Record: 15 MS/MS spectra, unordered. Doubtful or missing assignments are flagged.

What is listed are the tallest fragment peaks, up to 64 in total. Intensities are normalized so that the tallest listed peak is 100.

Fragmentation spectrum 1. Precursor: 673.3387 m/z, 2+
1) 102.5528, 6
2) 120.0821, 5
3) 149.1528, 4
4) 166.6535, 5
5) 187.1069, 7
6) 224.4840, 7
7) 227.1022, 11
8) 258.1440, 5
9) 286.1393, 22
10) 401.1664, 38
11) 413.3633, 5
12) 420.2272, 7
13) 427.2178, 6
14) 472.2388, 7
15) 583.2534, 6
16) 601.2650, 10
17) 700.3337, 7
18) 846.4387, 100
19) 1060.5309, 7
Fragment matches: no assignments
Plausible peptides: no peptide assigned

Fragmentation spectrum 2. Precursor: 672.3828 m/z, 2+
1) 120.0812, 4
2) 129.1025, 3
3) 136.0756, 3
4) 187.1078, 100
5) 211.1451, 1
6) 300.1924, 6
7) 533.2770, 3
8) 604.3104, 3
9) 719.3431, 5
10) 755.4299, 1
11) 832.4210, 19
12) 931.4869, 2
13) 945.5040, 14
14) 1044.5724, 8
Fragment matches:
- 120.0812: Imm-F
- 129.1025: y1-H2O
- 187.1078: b2
- 300.1924: b3
- 1044.5724: y10
Plausible peptides:
* SVLSFPPTVAPTK (0.50)

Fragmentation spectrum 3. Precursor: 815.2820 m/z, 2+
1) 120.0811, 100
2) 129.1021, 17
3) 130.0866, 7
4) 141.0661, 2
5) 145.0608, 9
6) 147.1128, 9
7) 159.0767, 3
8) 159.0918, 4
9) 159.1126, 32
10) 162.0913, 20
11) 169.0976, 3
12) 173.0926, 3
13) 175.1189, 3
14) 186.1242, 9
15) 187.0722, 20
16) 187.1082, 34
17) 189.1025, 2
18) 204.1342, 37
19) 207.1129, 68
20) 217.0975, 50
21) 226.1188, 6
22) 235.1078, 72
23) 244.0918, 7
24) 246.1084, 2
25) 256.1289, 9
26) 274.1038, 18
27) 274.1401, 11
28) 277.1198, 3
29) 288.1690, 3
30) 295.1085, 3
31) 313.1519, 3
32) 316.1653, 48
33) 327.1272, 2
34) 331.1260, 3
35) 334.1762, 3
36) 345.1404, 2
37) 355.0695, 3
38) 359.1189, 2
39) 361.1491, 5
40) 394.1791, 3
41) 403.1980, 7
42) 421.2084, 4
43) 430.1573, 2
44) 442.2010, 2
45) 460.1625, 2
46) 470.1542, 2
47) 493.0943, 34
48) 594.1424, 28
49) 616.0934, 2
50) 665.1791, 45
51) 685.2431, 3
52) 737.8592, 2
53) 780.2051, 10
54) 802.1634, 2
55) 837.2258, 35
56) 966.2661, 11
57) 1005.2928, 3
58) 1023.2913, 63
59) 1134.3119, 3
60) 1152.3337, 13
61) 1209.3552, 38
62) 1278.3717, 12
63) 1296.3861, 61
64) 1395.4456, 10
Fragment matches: no assignments
Plausible peptides: unidentified

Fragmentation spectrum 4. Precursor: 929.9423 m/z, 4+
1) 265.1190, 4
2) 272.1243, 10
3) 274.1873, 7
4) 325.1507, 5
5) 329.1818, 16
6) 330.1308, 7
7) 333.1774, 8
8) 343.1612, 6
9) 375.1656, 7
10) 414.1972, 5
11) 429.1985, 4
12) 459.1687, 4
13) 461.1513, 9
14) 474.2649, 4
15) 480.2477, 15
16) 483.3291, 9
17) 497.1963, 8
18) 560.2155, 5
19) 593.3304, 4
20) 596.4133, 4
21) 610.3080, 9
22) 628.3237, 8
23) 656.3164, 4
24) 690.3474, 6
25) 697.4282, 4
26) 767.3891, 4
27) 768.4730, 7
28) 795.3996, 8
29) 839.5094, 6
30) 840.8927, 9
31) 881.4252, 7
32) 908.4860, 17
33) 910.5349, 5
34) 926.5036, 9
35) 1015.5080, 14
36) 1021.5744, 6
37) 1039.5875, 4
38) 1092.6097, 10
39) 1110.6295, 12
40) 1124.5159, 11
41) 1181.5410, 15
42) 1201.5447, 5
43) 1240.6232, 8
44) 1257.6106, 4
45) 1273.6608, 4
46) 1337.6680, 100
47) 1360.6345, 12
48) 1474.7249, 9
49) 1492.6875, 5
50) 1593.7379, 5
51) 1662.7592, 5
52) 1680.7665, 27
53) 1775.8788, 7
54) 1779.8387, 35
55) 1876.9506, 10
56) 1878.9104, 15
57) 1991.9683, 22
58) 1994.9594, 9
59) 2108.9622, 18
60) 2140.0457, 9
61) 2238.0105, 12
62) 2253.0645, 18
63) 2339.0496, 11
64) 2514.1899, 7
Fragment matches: no assignments
Plausible peptides: not identified

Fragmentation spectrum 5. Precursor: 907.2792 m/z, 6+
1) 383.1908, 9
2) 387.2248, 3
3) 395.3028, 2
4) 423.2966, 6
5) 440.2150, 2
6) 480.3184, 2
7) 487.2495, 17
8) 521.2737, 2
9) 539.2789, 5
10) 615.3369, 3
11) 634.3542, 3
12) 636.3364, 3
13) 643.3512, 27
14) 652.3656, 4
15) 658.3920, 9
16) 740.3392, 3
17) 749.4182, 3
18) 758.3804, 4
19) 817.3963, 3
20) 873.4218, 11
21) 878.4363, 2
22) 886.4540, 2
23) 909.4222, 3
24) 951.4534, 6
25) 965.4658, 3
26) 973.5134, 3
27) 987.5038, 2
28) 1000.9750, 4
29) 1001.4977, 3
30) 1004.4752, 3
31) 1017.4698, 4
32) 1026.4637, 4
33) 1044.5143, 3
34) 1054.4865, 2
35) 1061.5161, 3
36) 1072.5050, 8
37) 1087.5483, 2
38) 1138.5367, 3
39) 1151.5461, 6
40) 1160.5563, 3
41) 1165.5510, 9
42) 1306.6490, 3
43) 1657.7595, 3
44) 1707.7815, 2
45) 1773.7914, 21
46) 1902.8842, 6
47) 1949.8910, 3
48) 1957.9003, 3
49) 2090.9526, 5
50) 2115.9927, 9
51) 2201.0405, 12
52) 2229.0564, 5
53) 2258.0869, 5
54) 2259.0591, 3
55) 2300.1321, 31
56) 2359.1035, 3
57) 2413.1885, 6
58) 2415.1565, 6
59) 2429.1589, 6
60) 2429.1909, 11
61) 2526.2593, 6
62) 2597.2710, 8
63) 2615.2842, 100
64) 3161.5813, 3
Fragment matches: no assignments
Plausible peptides: no confident match

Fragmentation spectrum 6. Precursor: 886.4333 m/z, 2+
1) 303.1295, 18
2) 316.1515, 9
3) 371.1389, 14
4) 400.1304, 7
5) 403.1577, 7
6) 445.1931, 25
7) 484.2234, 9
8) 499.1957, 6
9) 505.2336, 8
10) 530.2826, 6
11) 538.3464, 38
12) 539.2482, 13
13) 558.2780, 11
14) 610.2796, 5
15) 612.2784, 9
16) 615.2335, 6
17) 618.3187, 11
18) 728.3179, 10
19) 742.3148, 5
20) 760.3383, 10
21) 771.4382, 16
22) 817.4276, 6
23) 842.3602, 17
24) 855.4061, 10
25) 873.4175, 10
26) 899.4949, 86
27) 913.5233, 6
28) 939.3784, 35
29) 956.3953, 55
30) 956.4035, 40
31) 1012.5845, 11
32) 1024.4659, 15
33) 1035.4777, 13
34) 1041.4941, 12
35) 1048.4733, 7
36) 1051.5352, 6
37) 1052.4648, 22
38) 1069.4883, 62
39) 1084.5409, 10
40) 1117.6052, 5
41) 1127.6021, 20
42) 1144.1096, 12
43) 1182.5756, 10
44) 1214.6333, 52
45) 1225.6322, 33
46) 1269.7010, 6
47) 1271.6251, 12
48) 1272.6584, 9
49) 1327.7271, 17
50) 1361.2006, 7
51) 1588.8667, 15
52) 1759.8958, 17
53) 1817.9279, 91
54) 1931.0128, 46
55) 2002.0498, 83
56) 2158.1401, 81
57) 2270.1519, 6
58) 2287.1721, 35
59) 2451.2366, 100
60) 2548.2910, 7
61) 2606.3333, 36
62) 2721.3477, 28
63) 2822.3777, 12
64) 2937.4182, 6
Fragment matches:
- 558.2780: b6
- 771.4382: y7
- 899.4949: y8
- 1271.6251: y12
Plausible peptides:
* C[+57.0215]GVAIGEEGQPSLADLR (0.55)

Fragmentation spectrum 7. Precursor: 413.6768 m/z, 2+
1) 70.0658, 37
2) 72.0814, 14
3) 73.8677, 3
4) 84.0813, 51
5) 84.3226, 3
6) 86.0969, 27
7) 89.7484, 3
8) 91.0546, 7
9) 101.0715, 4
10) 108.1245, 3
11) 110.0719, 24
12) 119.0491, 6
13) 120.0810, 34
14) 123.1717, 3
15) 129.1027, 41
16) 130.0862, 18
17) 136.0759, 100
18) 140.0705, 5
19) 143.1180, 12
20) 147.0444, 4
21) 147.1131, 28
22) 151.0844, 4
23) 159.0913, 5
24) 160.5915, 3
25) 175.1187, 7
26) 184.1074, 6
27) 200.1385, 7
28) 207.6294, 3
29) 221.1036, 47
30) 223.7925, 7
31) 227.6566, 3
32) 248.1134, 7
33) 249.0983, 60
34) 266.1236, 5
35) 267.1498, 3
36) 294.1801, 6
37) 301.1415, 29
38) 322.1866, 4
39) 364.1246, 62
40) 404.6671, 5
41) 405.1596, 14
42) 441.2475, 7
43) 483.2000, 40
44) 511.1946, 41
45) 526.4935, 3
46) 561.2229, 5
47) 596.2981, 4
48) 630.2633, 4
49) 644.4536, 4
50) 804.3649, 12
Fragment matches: no assignments
Plausible peptides: not identified

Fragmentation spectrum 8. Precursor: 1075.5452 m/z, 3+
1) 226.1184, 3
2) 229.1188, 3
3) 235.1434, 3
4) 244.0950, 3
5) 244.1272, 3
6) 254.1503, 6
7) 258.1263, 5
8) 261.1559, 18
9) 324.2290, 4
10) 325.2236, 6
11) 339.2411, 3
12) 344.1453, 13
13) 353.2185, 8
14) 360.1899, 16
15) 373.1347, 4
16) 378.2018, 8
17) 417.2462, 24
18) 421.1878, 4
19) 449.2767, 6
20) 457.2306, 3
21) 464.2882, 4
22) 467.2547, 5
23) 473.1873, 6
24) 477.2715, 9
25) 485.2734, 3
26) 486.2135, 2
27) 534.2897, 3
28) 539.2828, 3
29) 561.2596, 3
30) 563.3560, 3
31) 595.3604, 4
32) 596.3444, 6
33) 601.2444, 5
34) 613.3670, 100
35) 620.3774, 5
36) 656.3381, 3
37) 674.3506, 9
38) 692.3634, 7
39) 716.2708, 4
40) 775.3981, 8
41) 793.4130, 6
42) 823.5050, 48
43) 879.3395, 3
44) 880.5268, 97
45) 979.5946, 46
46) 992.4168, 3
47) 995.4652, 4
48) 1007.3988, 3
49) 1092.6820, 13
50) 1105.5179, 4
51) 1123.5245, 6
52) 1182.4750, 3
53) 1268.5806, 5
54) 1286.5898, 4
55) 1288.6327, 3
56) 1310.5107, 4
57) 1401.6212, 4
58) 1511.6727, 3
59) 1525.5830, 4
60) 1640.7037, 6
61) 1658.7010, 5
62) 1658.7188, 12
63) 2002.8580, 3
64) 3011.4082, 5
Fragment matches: no assignments
Plausible peptides: no peptide assigned

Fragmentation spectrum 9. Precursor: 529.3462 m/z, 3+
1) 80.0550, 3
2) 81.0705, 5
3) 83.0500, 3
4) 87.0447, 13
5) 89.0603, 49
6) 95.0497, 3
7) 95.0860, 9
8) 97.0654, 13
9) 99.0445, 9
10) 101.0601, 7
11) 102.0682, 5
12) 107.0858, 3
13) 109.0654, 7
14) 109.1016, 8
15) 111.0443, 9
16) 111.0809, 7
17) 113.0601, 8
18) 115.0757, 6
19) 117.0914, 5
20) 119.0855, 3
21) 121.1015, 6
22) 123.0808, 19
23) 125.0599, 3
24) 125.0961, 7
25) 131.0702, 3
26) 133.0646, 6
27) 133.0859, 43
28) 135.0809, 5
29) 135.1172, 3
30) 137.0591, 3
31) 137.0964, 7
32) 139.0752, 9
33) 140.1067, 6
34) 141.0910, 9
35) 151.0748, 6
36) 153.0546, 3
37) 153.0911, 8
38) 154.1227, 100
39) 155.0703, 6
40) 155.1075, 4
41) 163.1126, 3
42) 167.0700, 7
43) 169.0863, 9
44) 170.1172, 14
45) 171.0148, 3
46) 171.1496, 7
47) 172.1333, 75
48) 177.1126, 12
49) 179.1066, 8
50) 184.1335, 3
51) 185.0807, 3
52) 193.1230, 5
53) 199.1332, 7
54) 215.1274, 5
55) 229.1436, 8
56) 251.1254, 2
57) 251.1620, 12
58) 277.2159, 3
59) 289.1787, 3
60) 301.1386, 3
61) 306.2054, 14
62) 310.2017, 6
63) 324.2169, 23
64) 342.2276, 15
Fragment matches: no assignments
Plausible peptides: no confident match

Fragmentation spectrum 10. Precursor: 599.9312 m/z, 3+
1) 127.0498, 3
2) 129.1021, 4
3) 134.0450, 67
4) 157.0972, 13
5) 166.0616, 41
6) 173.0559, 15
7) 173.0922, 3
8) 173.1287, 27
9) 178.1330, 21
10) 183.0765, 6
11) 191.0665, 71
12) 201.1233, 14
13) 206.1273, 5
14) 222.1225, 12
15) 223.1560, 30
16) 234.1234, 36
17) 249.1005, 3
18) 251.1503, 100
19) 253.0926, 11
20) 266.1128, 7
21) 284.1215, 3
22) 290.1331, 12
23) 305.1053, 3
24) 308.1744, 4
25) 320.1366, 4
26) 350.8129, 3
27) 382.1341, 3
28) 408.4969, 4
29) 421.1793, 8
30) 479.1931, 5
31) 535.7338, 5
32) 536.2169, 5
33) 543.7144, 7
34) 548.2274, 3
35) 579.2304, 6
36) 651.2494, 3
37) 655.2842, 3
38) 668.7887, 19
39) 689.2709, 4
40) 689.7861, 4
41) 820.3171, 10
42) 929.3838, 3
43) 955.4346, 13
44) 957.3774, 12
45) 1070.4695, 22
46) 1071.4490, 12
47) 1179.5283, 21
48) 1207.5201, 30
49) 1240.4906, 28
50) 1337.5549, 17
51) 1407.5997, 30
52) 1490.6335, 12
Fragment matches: no assignments
Plausible peptides: none found

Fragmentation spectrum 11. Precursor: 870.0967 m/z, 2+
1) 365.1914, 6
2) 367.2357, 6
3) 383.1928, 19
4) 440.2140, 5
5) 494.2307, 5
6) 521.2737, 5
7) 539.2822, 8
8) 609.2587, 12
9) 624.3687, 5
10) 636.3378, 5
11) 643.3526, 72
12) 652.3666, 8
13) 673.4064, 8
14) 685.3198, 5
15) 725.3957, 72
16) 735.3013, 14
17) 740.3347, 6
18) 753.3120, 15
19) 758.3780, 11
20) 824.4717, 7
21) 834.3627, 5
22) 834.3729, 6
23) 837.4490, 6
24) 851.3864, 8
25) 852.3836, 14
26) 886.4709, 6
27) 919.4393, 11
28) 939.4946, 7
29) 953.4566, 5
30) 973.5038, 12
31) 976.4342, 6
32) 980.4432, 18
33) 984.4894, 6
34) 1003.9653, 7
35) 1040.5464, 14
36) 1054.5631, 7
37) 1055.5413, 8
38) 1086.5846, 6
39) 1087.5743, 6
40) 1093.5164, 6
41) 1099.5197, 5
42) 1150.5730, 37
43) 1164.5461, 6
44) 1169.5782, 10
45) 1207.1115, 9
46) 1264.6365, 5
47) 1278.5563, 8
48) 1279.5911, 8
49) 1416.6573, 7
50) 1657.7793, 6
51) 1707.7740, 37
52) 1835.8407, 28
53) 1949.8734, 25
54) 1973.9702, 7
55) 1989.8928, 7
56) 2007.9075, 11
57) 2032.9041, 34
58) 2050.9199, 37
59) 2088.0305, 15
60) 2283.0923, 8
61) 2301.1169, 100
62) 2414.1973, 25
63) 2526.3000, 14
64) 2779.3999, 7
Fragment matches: no assignments
Plausible peptides: unassigned

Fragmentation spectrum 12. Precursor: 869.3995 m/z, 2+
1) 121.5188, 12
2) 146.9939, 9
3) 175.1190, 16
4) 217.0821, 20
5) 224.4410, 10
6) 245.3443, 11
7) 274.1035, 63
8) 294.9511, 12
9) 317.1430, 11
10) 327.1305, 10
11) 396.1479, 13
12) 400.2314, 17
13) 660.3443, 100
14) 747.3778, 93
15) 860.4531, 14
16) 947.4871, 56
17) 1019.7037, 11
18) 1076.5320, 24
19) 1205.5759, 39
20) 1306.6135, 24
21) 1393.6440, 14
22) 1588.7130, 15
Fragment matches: no assignments
Plausible peptides: not identified

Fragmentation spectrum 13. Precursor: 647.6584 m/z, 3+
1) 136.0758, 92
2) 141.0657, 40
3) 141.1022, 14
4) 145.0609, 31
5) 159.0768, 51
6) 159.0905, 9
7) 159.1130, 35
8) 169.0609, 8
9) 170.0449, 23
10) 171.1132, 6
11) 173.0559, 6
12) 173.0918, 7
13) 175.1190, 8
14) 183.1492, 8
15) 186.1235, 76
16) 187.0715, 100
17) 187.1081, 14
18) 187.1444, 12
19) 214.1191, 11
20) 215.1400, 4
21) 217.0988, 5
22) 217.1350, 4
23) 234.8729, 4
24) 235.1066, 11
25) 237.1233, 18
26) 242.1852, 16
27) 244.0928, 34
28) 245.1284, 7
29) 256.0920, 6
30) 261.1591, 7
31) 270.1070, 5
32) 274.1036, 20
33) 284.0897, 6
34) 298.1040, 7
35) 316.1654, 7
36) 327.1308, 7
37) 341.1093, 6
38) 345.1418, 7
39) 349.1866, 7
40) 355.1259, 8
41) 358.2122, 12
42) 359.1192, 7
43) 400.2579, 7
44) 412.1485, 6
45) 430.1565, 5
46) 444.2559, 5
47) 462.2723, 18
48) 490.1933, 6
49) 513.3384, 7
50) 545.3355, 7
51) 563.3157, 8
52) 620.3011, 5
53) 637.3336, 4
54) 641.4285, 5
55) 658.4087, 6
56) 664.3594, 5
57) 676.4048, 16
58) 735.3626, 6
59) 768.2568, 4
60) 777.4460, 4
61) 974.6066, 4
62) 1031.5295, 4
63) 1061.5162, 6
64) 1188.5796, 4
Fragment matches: no assignments
Plausible peptides: not identified

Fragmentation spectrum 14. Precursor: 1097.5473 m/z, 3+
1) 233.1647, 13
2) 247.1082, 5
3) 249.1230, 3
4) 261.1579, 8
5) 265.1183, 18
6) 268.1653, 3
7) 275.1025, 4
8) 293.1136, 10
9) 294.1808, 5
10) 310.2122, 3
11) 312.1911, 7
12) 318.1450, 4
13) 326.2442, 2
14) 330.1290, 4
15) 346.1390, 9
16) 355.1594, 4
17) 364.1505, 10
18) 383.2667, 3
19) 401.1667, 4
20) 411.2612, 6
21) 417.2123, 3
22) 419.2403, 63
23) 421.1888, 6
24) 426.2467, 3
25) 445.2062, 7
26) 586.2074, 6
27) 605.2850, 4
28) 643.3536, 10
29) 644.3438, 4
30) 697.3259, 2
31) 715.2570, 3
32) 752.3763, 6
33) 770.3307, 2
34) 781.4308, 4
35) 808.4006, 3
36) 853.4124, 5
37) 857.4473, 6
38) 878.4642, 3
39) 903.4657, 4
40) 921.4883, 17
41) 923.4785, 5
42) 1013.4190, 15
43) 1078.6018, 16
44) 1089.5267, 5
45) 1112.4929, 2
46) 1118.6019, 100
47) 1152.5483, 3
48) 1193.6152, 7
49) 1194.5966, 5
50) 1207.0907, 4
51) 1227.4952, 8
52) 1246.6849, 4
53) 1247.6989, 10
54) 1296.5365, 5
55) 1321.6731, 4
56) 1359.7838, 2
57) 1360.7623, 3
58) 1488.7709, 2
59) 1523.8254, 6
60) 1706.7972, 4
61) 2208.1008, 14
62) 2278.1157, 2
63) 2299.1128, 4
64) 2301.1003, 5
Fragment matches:
- 426.2467: y4
- 781.4308: y9
- 1078.6018: y12
- 1112.4929: b10
- 1193.6152: y13
- 1321.6731: y14
Plausible peptides:
* AGIEGTYFLC[+57.0215]FLAPDAATAQDPSIAAAAAGPPR (0.35)
* DLLYPKYAIHNDAAGPDVSWNADRGGLSFK (0.20)
The fragments do not clearly separate these candidates.

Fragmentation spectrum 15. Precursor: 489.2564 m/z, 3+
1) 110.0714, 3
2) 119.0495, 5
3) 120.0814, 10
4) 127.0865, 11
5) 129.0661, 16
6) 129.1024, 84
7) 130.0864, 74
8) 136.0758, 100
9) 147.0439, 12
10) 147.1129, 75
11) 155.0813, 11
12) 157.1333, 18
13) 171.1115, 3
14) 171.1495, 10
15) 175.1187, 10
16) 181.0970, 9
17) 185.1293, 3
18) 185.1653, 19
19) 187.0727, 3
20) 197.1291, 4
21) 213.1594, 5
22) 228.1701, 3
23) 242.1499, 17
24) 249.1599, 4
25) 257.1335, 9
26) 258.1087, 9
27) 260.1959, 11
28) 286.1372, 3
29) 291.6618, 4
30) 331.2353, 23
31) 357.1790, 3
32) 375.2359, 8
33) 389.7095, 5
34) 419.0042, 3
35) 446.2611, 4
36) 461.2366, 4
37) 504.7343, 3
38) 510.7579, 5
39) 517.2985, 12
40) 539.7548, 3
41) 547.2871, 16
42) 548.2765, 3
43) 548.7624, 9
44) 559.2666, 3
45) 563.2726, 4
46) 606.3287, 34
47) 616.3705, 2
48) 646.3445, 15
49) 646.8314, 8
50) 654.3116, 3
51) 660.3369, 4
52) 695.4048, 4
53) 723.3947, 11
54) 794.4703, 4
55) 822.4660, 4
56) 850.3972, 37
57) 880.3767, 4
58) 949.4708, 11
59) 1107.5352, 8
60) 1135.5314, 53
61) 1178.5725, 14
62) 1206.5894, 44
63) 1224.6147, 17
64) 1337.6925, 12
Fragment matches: no assignments
Plausible peptides: no confident match

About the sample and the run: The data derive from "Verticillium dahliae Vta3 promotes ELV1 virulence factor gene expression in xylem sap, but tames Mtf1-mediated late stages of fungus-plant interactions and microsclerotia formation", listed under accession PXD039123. Sampled organism(s): Verticillium dahliae JR2. Protease for the digest: trypsin. The mass spectrometer used for acquisition was Q Exactive HF. Peaks come from MaxQuant's processed lists, in which most multiply charged fragments are given as 1+.